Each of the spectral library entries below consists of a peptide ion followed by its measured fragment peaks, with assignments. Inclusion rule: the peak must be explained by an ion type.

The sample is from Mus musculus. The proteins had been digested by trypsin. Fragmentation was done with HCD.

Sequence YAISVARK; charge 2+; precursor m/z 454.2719
112.087 2 R-NH3 immonium
129.102 10 y1-H2O
130.086 6 y1-NH3
136.076 100 Y immonium
147.113 7 y1
157.134 10 AI-CO internal
159.113 3 SV-CO internal
173.129 6 IS-CO internal
185.128 3 AI internal
187.108 4 SV internal
201.123 6 IS internal
207.113 66 a2
235.108 45 b2
258.145 3 SVA internal
272.161 2 AIS internal
280.679 3 y5++
286.187 3 y2-NH3
303.214 1 y2
337.221 6 y6++
357.224 5 y3-NH3
372.740 2 y7++
374.251 10 y3
414.246 4 SVAR internal
456.293 2 y4-NH3
473.319 14 y4
542.341 3 y5-H2O
543.324 6 y5-NH3
560.351 88 y5
655.423 2 y6-H2O
656.409 4 y6-NH3
673.435 59 y6
727.447 2 y7-NH3
744.472 27 y7
Estimated confidence: confident

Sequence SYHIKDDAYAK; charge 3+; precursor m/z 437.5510
110.072 80 H immonium
129.102 91 y1-H2O
130.086 55 y1-NH3
136.076 100 Y immonium
147.113 61 y1
200.139 6 y2-H2O
201.124 8 y2-NH3
207.113 8 AY-CO internal
218.150 26 y2
223.108 90 a2
223.155 33 HI-CO internal
235.108 6 AY internal
251.150 20 HI internal
301.129 15 YH internal
302.098 9 DDA internal
354.186 8 y9+++
370.150 14 b3-H2O
381.213 12 y3
388.161 20 b3
452.250 12 y4
501.245 5 b4
530.775 5 y9++
567.278 6 y5
682.302 10 y6
810.398 13 y7
Estimated confidence: confident